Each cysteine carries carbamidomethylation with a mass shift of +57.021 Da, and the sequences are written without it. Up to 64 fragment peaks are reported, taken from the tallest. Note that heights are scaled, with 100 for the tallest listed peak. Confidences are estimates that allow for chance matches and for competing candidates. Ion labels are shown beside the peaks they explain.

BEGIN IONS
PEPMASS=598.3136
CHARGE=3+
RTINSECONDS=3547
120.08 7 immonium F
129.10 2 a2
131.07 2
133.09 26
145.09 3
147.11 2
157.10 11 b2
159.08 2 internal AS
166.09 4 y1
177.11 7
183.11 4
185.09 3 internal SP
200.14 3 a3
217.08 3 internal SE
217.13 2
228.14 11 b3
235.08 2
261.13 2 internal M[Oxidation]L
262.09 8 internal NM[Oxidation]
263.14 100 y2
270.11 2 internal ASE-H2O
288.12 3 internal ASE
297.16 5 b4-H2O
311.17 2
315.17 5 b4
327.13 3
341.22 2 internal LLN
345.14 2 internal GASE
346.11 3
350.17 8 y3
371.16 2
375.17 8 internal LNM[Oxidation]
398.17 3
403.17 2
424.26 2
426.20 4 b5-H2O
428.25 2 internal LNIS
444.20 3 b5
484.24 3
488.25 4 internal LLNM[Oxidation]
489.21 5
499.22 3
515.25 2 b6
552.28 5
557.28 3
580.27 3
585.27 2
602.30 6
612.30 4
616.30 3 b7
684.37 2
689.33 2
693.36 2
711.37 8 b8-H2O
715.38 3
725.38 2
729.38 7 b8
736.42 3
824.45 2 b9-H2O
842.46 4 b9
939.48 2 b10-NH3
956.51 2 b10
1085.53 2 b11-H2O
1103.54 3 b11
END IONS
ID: VGASEATLLNM[Oxidation]LNISPF, 0.99
Monoisotopic mass: 1791.9077 Da | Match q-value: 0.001 | Peptide ends: one end was not made by the enzyme | Residues the ladder does not order: V1-G2, L12-I14

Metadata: Organism of origin: Homo sapiens. Protease: trypsin. The fragmentation method was HCD, and the measurements were made on LTQ Orbitrap.